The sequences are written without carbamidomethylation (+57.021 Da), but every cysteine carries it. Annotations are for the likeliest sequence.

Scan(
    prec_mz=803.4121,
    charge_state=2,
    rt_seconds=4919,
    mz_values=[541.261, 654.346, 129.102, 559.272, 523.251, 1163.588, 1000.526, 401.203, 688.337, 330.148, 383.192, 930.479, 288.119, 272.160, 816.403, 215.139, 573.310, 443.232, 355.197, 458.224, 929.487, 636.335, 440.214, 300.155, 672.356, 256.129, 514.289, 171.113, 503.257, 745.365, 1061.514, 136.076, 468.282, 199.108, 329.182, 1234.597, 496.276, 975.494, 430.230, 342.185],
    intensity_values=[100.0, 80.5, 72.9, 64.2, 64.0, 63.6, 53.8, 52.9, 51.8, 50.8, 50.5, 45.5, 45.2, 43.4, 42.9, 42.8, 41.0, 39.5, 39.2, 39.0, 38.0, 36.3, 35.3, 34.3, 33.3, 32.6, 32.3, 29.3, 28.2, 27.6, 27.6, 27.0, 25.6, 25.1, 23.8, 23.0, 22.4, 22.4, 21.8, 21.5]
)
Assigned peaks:
745.365 y6
816.403 y7 +A
929.487 y8 +L
1000.526 y9 +A
1163.588 y10 +Y
199.108 b2 +TP
330.148 b3 +M
443.232 b4 +L
129.102 y1-H2O
171.113 a2
342.185 internal-PML
136.076 imm(Y)
Likeliest peptide: TPMLYALATCHSLK (99%)
Monoisotopic mass: 1604.8055 Da
Precursor mass error: +2.6 ppm
Intensity explained: 30%
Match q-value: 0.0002
Neutral mass: 1604.810 Da

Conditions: The sample originates from Phaffia rhodozyma. Conditions of this sample: strain: CBS 6938; genotype: wild type; material: cells; time: 12 h culture; extract: K-ε-GG ubiquitin remnant peptide enrichment. The protease here was trypsin. Recorded with HCD fragmentation (instrument: Q Exactive HF-X).